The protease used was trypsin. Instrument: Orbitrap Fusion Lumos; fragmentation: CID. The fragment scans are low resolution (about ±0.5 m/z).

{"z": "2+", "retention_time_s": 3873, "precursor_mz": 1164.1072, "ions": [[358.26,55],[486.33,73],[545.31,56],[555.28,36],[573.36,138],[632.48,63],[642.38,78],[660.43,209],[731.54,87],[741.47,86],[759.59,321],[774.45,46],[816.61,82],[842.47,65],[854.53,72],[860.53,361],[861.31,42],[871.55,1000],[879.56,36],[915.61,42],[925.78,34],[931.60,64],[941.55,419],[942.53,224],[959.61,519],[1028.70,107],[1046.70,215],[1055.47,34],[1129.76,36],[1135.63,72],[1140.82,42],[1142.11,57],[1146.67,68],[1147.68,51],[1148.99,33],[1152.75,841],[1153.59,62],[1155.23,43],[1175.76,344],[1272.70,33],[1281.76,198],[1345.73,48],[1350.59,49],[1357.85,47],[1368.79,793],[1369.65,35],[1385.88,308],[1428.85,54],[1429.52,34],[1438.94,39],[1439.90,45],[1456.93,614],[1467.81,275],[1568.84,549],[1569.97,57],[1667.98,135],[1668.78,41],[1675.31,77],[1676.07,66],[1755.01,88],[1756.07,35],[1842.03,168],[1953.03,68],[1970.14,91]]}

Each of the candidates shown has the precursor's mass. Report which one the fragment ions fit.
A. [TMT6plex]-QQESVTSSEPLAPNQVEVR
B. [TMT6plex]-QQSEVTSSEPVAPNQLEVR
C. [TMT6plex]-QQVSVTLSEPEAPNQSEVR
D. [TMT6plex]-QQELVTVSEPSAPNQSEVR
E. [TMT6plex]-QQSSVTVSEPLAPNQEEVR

E fits best. Matched b and y ions by option: 4 for A, 7 for B, 5 for C, 4 for D and 25 for E.

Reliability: 0.99
Fragment assignments: 774.45 [y6], 871.55 [y7], 1152.75 [y10], 1281.76 [y11], 1368.79 [y12], 1467.81 [y13], 1568.84 [y14], 1755.01 [y16], 1842.03 [y17], 1970.14 [y18], 358.26 [b1], 486.33 [b2], 573.36 [b3], 759.59 [b5], 860.53 [b6], 959.61 [b7], 1046.70 [b8], 1175.76 [b9], 1272.70 [b10], 1385.88 [b11], 1456.93 [b12], 854.53 [y7-NH3], 1135.63 [y10-NH3], 1953.03 [y18-NH3], 555.28 [b3-H2O], 741.47 [b5-H2O], 842.47 [b6-H2O], 941.55 [b7-H2O], 1028.70 [b8-H2O], 1438.94 [b12-H2O], 1439.90 [b12-NH3], 545.31 [a3], 632.48 [a4], 731.54 [a5], 931.60 [a7], 1357.85 [a11], 1428.85 [a12], 660.43 [y5 or b4], 1667.98 [y15 or b14], 1155.23 [precursor-H2O(2+)], 1153.59 [y10 iso1], 1369.65 [y12 iso1], 1569.97 [y14 iso1], 1756.07 [y16 iso1]